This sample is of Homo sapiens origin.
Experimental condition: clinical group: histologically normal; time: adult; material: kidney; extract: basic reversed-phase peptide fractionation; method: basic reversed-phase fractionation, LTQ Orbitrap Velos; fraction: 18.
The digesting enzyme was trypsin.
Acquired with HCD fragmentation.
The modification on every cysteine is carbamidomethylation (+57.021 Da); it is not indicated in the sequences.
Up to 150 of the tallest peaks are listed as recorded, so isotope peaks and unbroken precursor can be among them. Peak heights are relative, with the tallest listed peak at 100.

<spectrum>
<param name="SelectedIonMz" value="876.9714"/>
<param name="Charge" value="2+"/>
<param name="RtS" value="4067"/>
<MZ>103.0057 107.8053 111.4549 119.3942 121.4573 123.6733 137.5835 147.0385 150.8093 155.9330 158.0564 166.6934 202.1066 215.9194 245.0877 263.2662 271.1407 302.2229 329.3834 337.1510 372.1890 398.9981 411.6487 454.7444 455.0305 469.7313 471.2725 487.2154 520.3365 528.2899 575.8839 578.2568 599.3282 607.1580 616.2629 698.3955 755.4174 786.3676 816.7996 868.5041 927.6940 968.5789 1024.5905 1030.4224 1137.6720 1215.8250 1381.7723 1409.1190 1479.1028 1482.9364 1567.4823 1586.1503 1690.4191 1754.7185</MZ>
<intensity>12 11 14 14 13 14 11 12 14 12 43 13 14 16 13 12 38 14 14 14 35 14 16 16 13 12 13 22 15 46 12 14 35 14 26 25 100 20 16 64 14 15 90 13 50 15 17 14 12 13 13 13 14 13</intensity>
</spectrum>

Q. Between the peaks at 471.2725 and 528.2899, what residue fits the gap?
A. The spacing of 57.0174 matches glycine (G), whose residue mass is 57.0215.

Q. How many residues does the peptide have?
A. 17 residues.

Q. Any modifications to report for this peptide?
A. Yes, the peptide is modified: carbamylation on the N-terminus.

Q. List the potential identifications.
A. (carb)-NITDELGVLGVAGPQAR (confident)

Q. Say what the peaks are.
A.
m/z 471.2725: y4
m/z 528.2899: y5
m/z 599.3282: y6
m/z 698.3955: y7
m/z 755.4174: y8
m/z 868.5041: y9
m/z 1024.5905: y11
m/z 1137.6720: y12
m/z 158.0564: b1
m/z 271.1407: b2
m/z 372.1890: b3
m/z 487.2154: b4
m/z 616.2629: b5
m/z 786.3676: b7

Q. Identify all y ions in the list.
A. y4, y5, y6, y7, y8, y9, y11 and y12.